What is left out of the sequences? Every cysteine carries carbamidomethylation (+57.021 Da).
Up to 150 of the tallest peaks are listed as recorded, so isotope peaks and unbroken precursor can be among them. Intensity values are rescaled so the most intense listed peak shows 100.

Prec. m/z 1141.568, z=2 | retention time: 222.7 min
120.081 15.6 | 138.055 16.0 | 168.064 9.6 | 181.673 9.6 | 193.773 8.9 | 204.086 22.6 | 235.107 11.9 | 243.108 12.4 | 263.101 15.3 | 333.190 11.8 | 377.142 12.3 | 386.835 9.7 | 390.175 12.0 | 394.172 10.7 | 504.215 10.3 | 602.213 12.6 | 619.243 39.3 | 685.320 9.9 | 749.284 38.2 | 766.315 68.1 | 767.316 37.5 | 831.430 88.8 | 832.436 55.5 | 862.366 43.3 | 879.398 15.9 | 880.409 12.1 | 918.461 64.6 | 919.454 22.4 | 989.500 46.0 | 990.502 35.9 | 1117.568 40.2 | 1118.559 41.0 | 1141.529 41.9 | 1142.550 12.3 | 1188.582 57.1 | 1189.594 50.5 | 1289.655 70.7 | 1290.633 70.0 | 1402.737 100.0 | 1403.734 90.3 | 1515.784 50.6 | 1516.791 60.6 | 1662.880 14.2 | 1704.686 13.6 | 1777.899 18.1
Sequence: DFNQNFILTAQASPSNTVWK via the M+1 peak
Confidence in the match: highly likely
Next best: nothing close
Calculated mass: 2280.1175 Da; Protein's organism: Homo sapiens; Neutral mass: 2281.121 Da (M+1 peak); Order taken from the database: D1-F2, Q4-N5, P14-V18, W19-K20
Annotated peaks: 120.081 Imm-F, 235.107 a2+, 243.108 internal NQ, 263.101 b2+, 333.190 y2+, 377.142 b3+, 390.175 internal FNQ, 504.215 internal FNQN, 602.213 b5-NH3+, 619.243 b5+, 749.284 b6-NH3+, 766.315 b6+, 767.316 b6+ M+1, 831.430 y7+, 832.436 y7+ M+1, 862.366 b7-NH3+, 879.398 b7+, 880.409 b7+ M+1, 918.461 y8+, 989.500 y9+, 990.502 y9+ M+1, 1117.568 y10+, 1188.582 y11+, 1189.594 y11+ M+1, 1289.655 y12+, 1402.737 y13+, 1403.734 y13+ M+1, 1515.784 y14+, 1516.791 y14+ M+1, 1662.880 y15+

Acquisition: Derived from Homo sapiens. Sample conditions: fraction: 03. Peptides were produced with trypsin as the protease. Fragmentation technique: HCD.